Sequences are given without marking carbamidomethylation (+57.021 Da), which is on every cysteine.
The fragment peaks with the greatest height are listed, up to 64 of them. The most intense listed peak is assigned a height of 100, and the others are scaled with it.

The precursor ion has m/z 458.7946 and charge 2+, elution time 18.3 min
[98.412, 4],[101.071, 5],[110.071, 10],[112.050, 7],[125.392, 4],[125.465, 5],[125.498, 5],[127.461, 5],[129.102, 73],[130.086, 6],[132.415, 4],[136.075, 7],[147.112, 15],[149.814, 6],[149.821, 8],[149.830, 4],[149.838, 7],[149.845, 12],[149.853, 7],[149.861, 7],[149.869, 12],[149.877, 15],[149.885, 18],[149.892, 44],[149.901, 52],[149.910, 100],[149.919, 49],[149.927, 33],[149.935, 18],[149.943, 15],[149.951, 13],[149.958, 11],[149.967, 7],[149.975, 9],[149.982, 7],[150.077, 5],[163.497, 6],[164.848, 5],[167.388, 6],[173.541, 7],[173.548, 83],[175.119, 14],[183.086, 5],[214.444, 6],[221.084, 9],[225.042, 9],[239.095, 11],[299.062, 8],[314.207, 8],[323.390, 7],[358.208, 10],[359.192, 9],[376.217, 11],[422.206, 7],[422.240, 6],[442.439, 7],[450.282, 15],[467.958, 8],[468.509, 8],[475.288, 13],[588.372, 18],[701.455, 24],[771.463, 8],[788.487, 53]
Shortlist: {"KSLLVQTK": "99%"}
Modified residues: none; Bond coverage: 6 of 7; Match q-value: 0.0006; Residues the ladder does not order: Q6-T7
Assigned peaks: y(1)-H2O+ (129.102) | y(7)+ (788.487) | y(6)+ (701.455) | y(5)+ (588.372) | parent-NH3++ (450.282) | y(1)+ (147.112) | y(4)+ (475.288) | y(3)+ (376.217) | y(3)-H2O+ (358.208) | y(3)-NH3+ (359.192) | y(7)-NH3+ (771.463) | y(1)-NH3+ (130.086) | immonium Q (101.071)

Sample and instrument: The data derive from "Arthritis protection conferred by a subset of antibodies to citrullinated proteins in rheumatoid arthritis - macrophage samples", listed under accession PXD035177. Species: Mus musculus. Recorded for this sample: material: macrophage protein extract; treatment: LPS stimulation overnight; dose: 500 ng/ml LPS; extract: immunoprecipitation with biotinylated monoclonal antibody. Cleaved with trypsin. Measured on Orbitrap Fusion Lumos (HCD).